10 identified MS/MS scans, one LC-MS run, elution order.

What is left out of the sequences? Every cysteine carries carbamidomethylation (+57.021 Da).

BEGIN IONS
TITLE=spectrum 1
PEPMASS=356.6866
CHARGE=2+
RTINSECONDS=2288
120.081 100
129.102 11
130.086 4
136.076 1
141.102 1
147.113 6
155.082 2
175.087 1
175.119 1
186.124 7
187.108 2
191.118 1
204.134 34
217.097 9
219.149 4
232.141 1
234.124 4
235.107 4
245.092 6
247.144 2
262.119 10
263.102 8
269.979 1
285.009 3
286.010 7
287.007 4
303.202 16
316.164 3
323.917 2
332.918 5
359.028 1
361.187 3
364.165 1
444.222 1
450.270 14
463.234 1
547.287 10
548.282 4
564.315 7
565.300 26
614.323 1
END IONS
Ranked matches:
  FN(deam)FVGK, 99%
Calculated monoisotopic mass: 711.3592 Da | Mass error: -0.7 ppm | Share of listed intensity explained: 73% | Bonds covered: 5 of 5
Ion assignments:
Imm-F: 120.08
y1-H2O: 129.10
y1-NH3: 130.09
y1: 147.11
y2-H2O: 186.12
y2-NH3: 187.11
y2: 204.13
FV-CO internal: 219.15
a2: 235.11
b2-H2O: 245.09
FV internal: 247.14
b2: 263.10
y3: 303.20
y4: 450.27
y5: 565.30

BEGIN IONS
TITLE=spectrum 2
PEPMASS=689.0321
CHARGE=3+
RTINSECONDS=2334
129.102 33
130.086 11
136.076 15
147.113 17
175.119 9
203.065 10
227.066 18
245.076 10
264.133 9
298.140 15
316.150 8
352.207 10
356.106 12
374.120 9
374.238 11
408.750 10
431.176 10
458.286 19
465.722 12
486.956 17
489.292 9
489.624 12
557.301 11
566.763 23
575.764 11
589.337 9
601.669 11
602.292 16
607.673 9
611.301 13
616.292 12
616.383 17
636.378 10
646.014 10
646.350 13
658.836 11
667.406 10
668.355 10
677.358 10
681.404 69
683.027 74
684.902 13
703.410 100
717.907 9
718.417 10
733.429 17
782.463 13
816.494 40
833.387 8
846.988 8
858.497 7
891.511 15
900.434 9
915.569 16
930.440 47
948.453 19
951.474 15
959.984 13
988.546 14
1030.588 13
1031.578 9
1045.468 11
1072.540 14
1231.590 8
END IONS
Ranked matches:
  EDEEKKYLDVISNKNIK, 99%
Calculated monoisotopic mass: 2064.0739 Da | Mass error: +0.3 ppm | Share of listed intensity explained: 52% | Bonds covered: 11 of 16 | Protein: KH domain-containing, RNA-binding, signal transduction-associated protein 2 (KHDRBS2, Q5VWX1) | Location: 43-59
Ion assignments:
y1-H2O: 129.10
y1-NH3: 130.09
Imm-Y: 136.08
y1: 147.11
b2-H2O: 227.07
b2: 245.08
y6^2: 352.21
b3-H2O: 356.11
b3: 374.12
y3: 374.24
y7^2: 408.75
y8^2: 458.29
b9-H2O^2: 566.76
b9^2: 575.76
y15^3: 607.67
b10-H2O^2: 616.29
y5: 616.38
y16^3: 646.01
y16^3 M+1: 646.35
parent-H2O^3: 683.03
y6: 703.41
y12^2: 717.91
y7: 816.49
y8: 915.57
b16-NH3^2: 951.47
b16^2: 959.98
y9: 1030.59
b10-H2O: 1231.59

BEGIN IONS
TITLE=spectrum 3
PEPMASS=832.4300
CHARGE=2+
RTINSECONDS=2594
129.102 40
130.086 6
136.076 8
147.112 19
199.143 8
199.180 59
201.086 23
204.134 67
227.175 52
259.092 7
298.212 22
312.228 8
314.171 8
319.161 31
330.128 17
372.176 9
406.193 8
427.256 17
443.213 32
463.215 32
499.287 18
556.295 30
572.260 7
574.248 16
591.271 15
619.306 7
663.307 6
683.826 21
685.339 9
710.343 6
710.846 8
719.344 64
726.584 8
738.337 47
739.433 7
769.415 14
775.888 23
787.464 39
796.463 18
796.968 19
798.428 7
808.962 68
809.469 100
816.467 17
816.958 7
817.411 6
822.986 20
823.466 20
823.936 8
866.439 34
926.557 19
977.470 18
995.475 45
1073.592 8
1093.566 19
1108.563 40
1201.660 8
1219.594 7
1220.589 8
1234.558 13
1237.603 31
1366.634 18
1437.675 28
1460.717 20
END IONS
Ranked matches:
  LLAEEIEKFQGSDGK, 99%
Calculated monoisotopic mass: 1662.8465 Da | Mass error: -0.6 ppm | Share of listed intensity explained: 67% | Bonds covered: 14 of 14 | Protein: KH domain-containing, RNA-binding, signal transduction-associated protein 2 (KHDRBS2, Q5VWX1) | Location: 27-41
Ion assignments:
y1-H2O: 129.10
y1-NH3: 130.09
y1: 147.11
a2: 199.18
AE internal: 201.09
y2: 204.13
b2: 227.18
EE internal: 259.09
b3: 298.21
LAE internal: 314.17
y3: 319.16
AEE internal: 330.13
EEI internal: 372.18
y4: 406.19
b4: 427.26
LAEE internal: 443.21
y5: 463.22
b5: 556.30
y6-NH3: 574.25
y6: 591.27
y11^2: 619.31
y12^2: 683.83
y13-H2O^2: 710.34
y13-H2O^2 M+1: 710.85
y13^2: 719.34
y7: 738.34
y14^2: 775.89
b7: 798.43
y8: 866.44
y9-H2O: 977.47
y9: 995.48
b9: 1073.59
y10: 1108.56
b10: 1201.66
y11-H2O: 1219.59
y11-NH3: 1220.59
y11: 1237.60
y12: 1366.63
y13: 1437.68
b13: 1460.72

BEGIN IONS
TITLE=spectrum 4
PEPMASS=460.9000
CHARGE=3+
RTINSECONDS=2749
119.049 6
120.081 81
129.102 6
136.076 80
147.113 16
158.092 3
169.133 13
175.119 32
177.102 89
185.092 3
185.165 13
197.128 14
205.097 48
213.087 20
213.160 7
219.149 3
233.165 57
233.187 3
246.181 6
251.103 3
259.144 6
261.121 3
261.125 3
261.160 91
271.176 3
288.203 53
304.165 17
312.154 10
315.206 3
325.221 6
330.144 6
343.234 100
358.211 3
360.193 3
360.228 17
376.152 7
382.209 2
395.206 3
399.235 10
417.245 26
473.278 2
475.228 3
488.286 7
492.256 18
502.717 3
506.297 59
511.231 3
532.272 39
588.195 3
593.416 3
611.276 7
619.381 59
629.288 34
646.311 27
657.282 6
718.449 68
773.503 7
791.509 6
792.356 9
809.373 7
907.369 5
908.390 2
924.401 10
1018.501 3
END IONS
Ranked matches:
  FLVPDYNDEIR, 99%
Calculated monoisotopic mass: 1379.6721 Da | Mass error: +4.4 ppm | Share of listed intensity explained: 54% | Bonds covered: 9 of 10 | Protein: KH domain-containing, RNA-binding, signal transduction-associated protein 2 (KHDRBS2, Q5VWX1) | Location: 158-168
Ion assignments:
Imm-F: 120.08
Imm-Y: 136.08
y1-NH3: 158.09
VP-CO internal: 169.13
y1: 175.12
PD-CO internal: 185.09
LV-CO internal: 185.17
VP internal: 197.13
PD internal: 213.09
LV internal: 213.16
a2: 233.17
b2: 261.16
y2-NH3: 271.18
y2: 288.20
VPD internal: 312.15
b3: 360.23
PDY internal: 376.15
y3-H2O: 399.24
y3: 417.25
y8-NH3^2: 502.72
y8^2: 511.23
y4: 532.27
y5-NH3: 629.29
y5: 646.31
y6-NH3: 792.36
y6: 809.37
y7-NH3: 907.37
y7: 924.40

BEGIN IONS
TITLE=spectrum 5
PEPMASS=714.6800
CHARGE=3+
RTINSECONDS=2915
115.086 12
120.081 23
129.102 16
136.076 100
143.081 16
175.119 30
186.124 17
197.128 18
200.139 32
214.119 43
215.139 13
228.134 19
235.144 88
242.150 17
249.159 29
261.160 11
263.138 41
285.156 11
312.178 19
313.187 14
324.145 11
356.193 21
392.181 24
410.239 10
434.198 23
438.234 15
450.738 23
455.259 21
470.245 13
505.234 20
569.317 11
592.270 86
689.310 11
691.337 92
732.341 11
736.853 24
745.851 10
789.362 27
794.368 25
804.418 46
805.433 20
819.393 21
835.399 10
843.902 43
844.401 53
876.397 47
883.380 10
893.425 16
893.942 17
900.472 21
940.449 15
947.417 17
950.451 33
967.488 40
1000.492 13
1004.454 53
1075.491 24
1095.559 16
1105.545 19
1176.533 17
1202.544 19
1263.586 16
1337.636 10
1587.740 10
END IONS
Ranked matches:
  AAVNVVDFDDKYIVSASGDR selected as M+1, 90%
Calculated monoisotopic mass: 2140.0437 Da | Share of listed intensity explained: 54% | Bonds covered: 14 of 19
Ion assignments:
a2: 115.09
Imm-F: 120.08
Imm-Y: 136.08
b2: 143.08
y1: 175.12
VN-CO internal: 186.12
VN internal: 214.12
b3: 242.15
AVN internal: 285.16
VNV internal: 313.19
b4: 356.19
y4: 434.20
b5-NH3: 438.23
b5: 455.26
y5: 505.23
y6: 592.27
y7: 691.34
y13^2: 736.85
y14^2: 794.37
y8: 804.42
y15-NH3^2: 835.40
y15^2: 843.90
y15^2 M+1: 844.40
y16^2: 893.43
y17^2: 950.45
y9: 967.49
y10: 1095.56
b12: 1337.64
y14: 1587.74

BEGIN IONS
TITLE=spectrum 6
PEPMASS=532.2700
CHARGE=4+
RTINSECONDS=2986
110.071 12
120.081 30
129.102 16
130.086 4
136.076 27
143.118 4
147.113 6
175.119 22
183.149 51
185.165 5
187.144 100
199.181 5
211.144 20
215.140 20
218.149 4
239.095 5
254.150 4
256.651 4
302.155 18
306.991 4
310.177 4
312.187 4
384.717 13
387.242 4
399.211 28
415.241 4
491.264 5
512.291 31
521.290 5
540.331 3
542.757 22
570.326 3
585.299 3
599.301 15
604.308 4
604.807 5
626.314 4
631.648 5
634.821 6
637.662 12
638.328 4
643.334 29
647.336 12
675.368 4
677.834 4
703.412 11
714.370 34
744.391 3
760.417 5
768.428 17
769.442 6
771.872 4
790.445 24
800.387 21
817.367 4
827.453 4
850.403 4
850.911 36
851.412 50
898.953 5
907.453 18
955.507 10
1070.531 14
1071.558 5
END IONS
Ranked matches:
  TLPLTGSTFHDQIAMLSHR selected as M+1, 90%
Calculated monoisotopic mass: 2124.0786 Da | Share of listed intensity explained: 66% | Bonds covered: 16 of 18 | Protein: Double-stranded RNA-specific adenosine deaminase (ADAR, P55265) | Location: 832-850
Ion assignments:
Imm-H: 110.07
Imm-F: 120.08
y1: 175.12
LP-CO internal: 183.15
a2: 187.14
LP internal: 211.14
b2: 215.14
y4^2: 256.65
b3: 312.19
y3: 399.21
y4: 512.29
y10^2: 604.31
y10^2 M+1: 604.81
y5-NH3: 626.31
y17^3: 637.66
y5: 643.33
y11^2: 677.83
y6: 714.37
y13^2: 771.87
y14^2: 800.39
y7: 827.45
y15^2: 850.91
y15^2 M+1: 851.41
b17-NH3^2: 898.95
b17^2: 907.45
y8: 955.51
y9: 1070.53

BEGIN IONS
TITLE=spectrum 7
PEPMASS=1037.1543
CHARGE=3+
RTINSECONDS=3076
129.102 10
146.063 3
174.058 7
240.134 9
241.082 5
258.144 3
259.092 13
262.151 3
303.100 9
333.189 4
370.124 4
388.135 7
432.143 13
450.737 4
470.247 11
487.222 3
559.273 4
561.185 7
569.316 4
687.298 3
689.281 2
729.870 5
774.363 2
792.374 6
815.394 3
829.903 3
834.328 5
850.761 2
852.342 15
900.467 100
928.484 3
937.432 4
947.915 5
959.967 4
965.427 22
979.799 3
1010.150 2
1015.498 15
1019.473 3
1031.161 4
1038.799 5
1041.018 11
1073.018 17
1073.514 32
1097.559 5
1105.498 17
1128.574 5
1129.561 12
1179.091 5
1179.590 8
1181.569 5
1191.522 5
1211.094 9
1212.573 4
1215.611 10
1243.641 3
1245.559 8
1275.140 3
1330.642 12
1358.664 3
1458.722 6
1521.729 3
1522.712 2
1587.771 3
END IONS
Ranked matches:
  (ac)-MEEEKYLPELM(ox)AEKDSLDPSFVHASR, 99%
Calculated monoisotopic mass: 3108.4420 Da | Mass error: -0.3 ppm | Share of listed intensity explained: 85% | Bonds covered: 20 of 25 | Protein: KH domain-containing, RNA-binding, signal transduction-associated protein 2 (KHDRBS2, Q5VWX1) | Location: 1-26
Ion assignments:
a1: 146.06
b1: 174.06
EK-H2O internal: 240.13
EE-H2O internal: 241.08
EK internal: 258.14
EE internal: 259.09
y2: 262.15
b2: 303.10
y3: 333.19
EEE-H2O internal: 370.12
EEE internal: 388.14
b3: 432.14
y8^2: 450.74
y4: 470.25
PELM(ox) internal: 487.22
b4: 561.19
y5: 569.32
PELM(ox)AE internal: 687.30
b5: 689.28
y13^2: 729.87
y15^2: 829.90
b6-H2O: 834.33
b6: 852.34
y8: 900.47
a7: 937.43
y17^2: 959.97
b7: 965.43
y9: 1015.50
y19-CH4SO^2: 1041.02
y19^2: 1073.02
y19^2 M+1: 1073.51
y20-CH4SO^2: 1097.56
b18^2: 1105.50
y10: 1128.57
y20^2: 1129.56
y21-CH4SO^2: 1179.09
y21-CH4SO^2 M+1: 1179.59
b9: 1191.52
y21^2: 1211.09
y11: 1215.61
y22^2: 1275.14
y12: 1330.64
y13: 1458.72
y14: 1587.77

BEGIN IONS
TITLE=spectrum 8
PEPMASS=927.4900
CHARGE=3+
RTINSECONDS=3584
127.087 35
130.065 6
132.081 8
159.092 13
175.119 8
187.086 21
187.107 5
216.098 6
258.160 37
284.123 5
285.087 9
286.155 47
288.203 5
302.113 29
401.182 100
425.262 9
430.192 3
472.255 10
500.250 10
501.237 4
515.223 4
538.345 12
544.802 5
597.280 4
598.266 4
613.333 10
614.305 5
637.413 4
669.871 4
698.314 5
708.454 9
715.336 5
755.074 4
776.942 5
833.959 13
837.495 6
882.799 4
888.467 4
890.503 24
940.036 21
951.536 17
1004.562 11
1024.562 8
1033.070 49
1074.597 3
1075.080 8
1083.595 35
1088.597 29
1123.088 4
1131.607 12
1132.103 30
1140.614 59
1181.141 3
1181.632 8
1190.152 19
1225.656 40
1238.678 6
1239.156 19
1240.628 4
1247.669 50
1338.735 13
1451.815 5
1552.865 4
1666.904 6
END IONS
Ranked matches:
  VWDVNTGEVLNTLIHHNEAVLHLR selected as M+1, 90%
Calculated monoisotopic mass: 2778.4565 Da | Share of listed intensity explained: 86% | Bonds covered: 22 of 23 | Protein: F-box/WD repeat-containing protein 11 (FBXW11, Q9UKB1) | Location: 304-327
Ion assignments:
Imm-W: 159.09
y1: 175.12
NT internal: 216.10
a2: 258.16
b2: 286.16
y2: 288.20
WD internal: 302.11
b3: 401.18
y3: 425.26
DVNT internal: 430.19
a4: 472.26
b4: 500.25
WDVN internal: 515.22
y4: 538.35
y9^2: 544.80
y10^2: 613.33
y5: 637.41
y11^2: 669.87
b6-NH3: 698.31
y6: 708.45
b6: 715.34
y13^2: 776.94
y14^2: 833.96
y7: 837.50
y15^2: 890.50
y16^2: 940.04
y8: 951.54
y17^2: 1004.56
y18-NH3^2: 1024.56
y18^2: 1033.07
y19-H2O^2: 1074.60
y19-NH3^2: 1075.08
y19^2: 1083.60
y9: 1088.60
y20-H2O^2: 1131.61
y20-NH3^2: 1132.10
y20^2: 1140.61
y21-H2O^2: 1181.14
y21-NH3^2: 1181.63
y21^2: 1190.15
y10: 1225.66
y22-NH3^2: 1239.16
y22^2: 1247.67
y11: 1338.74
y12: 1451.82
y13: 1552.87
y14: 1666.90

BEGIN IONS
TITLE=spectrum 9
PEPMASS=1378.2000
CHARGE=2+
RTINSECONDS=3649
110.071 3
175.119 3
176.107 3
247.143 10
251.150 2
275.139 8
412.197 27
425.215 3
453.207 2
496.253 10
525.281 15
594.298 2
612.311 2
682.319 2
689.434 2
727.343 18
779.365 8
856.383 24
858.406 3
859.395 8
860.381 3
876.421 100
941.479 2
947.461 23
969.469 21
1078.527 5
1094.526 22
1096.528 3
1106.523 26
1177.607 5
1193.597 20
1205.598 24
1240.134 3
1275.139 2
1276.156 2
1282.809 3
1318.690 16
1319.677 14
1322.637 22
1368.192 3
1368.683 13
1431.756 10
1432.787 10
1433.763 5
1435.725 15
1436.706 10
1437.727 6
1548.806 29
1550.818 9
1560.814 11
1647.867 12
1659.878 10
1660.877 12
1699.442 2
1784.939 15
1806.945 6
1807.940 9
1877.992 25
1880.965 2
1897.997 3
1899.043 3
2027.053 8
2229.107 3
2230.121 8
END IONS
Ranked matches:
  (ac)-YAHLSDELHVLIEVFAPPGEAYSR, 90%
Calculated monoisotopic mass: 2754.3653 Da | Mass error: +7.3 ppm | Share of listed intensity explained: 49% | Bonds covered: 18 of 23 | Protein: KH domain-containing, RNA-binding, signal transduction-associated protein 2 (KHDRBS2, Q5VWX1) | Location: 124-147
Ion assignments:
Imm-H: 110.07
y1: 175.12
VF internal: 247.14
HL internal: 251.15
y3: 425.22
HLSD internal: 453.21
y4: 496.25
y6: 682.32
y7: 779.37
y8-H2O: 858.41
y8-NH3: 859.40
y8: 876.42
y9: 947.46
y10: 1094.53
y11: 1193.60
y22^2: 1240.13
y12: 1322.64
b12: 1433.76
y13: 1435.73
y14: 1548.81
y15: 1647.87
y16: 1784.94
y17-NH3: 1880.97
y17: 1898.00
y18: 2027.05
y20: 2229.11
y20 M+1: 2230.12

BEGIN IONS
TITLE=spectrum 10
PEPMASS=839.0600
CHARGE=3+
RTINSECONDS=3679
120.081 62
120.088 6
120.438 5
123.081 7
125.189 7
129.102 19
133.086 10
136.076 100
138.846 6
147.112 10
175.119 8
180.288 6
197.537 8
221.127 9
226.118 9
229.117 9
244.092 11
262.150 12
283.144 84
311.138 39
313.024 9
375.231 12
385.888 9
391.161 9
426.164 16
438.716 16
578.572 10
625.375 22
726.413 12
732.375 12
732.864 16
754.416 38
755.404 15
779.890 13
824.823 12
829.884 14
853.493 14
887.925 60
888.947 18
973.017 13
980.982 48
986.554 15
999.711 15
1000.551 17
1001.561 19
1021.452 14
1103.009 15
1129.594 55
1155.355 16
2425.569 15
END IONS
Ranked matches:
  YFDQWSESDQVEFVEHLISR selected as M+1, 90%
Calculated monoisotopic mass: 2513.1499 Da | Share of listed intensity explained: 65% | Bonds covered: 13 of 19 | Protein: F-box/WD repeat-containing protein 11 (FBXW11, Q9UKB1) | Location: 79-98
Ion assignments:
Imm-F: 120.08
Imm-Y: 136.08
y1: 175.12
VE internal: 229.12
DQ internal: 244.09
y2: 262.15
a2: 283.14
b2: 311.14
y3: 375.23
FDQ internal: 391.16
b3: 426.16
y5: 625.38
y6: 754.42
y13^2: 779.89
y7: 853.49
y15^2: 887.93
y16^2: 980.98
y8: 1000.55
y8 M+1: 1001.56
y9: 1129.59

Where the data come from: Taxonomy: Homo sapiens. Digestion: trypsin. The fragments were produced by HCD.